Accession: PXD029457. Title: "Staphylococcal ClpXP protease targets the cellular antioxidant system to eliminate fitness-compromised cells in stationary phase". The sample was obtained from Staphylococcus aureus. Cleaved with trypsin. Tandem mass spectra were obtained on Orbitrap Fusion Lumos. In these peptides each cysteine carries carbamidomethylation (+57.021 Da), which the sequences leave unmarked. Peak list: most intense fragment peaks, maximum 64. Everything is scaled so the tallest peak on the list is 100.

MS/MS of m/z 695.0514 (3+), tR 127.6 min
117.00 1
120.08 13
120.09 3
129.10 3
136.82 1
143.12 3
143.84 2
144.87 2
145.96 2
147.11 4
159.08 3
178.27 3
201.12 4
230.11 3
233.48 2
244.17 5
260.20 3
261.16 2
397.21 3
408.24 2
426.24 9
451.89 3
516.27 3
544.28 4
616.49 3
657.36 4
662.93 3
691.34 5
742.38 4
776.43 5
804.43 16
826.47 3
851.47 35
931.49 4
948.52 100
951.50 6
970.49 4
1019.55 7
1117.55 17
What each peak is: imm(F) (120.08), internal SL (201.12), internal LF (261.16), internal PDAL (397.21), y3-17 (408.24), y7(2+) (426.24), b5 (544.28), internal PDALFI (657.36), b6 (691.34), a7 (776.43), b7 (804.43), y7 (851.47), y8-17 (931.49), y8 (948.52), b8 (951.50), y9 (1019.55)
Proposed peptide: FPDALFIFLAPPSLEHLR
Posterior probability: 90%
Alternatives: none
Modified residues: none
Molecular formula: C102H151N23O24
Calculated mass: 2082.1302 Da
Precursor mass error: +1.0 ppm
Matched intensity: 74%
Cleavages seen: 7 of 17
Measured neutral mass: 2082.132 Da